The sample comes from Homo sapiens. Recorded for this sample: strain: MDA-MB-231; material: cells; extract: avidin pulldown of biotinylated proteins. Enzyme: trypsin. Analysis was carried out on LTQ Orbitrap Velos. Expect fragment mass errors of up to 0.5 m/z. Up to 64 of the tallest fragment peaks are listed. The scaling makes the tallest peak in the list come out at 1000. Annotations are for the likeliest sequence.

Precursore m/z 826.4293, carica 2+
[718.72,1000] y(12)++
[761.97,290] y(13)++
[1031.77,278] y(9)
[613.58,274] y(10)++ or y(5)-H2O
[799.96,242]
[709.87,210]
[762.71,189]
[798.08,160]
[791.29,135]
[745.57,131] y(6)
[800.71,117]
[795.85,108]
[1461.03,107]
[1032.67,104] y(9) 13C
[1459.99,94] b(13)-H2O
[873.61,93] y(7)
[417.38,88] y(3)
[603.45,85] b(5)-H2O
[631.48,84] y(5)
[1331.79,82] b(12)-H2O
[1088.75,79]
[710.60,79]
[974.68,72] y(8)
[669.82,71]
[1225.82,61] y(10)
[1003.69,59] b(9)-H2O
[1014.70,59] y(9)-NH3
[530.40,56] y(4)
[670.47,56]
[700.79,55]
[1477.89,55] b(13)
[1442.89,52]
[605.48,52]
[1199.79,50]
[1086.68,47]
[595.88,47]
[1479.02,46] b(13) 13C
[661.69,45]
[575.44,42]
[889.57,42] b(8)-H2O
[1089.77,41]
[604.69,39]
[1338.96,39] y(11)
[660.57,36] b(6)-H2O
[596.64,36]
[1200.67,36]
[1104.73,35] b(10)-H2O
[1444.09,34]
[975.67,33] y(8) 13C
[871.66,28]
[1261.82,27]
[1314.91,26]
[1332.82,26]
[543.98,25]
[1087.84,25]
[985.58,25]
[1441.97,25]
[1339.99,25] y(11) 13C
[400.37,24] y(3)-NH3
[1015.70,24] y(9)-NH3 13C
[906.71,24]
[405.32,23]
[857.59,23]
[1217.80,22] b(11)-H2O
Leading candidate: ESPLH(cam)GTQNTINKR
Chance of being right: 75%